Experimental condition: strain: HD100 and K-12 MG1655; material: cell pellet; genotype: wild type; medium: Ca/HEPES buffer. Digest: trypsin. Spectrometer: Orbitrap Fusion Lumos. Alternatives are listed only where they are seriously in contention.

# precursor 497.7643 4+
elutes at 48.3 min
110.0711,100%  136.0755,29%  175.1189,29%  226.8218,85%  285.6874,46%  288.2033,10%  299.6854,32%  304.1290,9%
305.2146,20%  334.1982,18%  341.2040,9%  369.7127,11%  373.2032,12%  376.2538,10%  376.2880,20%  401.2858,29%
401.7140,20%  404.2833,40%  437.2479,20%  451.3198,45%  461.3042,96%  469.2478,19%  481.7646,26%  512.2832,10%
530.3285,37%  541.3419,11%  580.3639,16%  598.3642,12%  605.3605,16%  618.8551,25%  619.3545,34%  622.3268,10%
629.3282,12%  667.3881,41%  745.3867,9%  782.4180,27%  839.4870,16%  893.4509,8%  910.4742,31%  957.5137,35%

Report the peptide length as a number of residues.
A total of 14 residues.

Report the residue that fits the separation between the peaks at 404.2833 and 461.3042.
They sit 57.0209 apart, and that matches glycine (G) (residue mass 57.0215).

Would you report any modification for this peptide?
Yes, as follows: a TMTpro tag on the N-terminus and oxidation on M4.

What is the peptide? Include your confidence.
(+304.21)-VGHM(+15.99)GYIQDHELIR - 0.99

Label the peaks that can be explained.
175.1189 y1
288.2033 y2
401.2858 y3
530.3285 y4
667.3881 y5
334.1982 y5++
782.4180 y6
910.4742 y7
512.2832 y8++
622.3268 y10++
404.2833 b1
461.3042 b2
598.3642 b3
299.6854 b3++
373.2032 b4++
401.7140 b5++
893.4509 y7-NH3
376.2880 a1
481.7646 parent-CH4SO++++
110.0711 immonium H
136.0755 immonium Y
305.2146 tag ion